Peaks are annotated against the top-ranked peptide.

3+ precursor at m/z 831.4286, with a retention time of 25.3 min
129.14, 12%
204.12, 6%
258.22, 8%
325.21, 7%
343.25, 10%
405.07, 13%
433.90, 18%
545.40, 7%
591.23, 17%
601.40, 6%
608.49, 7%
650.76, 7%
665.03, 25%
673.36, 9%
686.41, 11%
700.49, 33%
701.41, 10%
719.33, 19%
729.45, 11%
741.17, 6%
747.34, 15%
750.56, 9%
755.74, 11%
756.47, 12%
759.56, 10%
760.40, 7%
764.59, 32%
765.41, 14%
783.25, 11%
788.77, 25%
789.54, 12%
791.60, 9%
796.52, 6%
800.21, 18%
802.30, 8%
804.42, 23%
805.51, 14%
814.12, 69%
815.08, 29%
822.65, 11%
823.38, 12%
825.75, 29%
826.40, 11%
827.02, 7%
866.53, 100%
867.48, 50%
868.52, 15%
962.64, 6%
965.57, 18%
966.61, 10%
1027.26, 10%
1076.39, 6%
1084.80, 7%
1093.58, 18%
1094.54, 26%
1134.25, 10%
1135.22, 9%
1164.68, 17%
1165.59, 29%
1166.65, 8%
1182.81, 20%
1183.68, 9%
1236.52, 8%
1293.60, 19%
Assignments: 545.40 is y5+ | 866.53 is y8+ +PSH | 433.90 is y8++ | 965.57 is y9+ +V | 1093.58 is y10+ +Q | 1164.68 is y11+ +A | 759.56 is y14++ +CHL | 962.64 is y17++ +YKD | 1027.26 is y18++ +E | 1084.80 is y19++ +D | 1134.25 is y20++ +V | 1182.81 is y21++ +P | 325.21 is b3+ +KPV | 608.49 is b10++ | 665.03 is b11++ +L | 700.49 is b12++ +A | 764.59 is b13++ +Q | 814.12 is b14++ +V | 750.56 is y14-H2O++ or y20-H2O+++ | 825.75 is precursor-H2O+++ | 867.48 is y8+ iso1 | 966.61 is y9+ iso1
Possible sequences: {"KPVDEYKDCHLAQVPSHTVVAR": 0.99}
PTMs: none
Mass error: -0.1 ppm
Explained intensity: 49%
Cleavages seen: 12 of 21
Source protein: Serotransferrin (TF, P02787)
Position in protein: 252-273
Order not shown by the fragments: Y6-D8, C9-H10, P15-H17, T18-R22

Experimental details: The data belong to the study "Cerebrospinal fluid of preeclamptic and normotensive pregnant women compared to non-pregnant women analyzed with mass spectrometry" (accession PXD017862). organism=Homo sapiens. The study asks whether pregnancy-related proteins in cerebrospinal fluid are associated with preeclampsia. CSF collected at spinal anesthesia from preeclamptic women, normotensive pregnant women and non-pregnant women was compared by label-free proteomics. The sample: material: cerebrospinal fluid. Proteins were subjected to digestion with trypsin. Fragmentation: HCD; instrument: Orbitrap Fusion Lumos. Expect fragment mass errors of up to 0.5 m/z.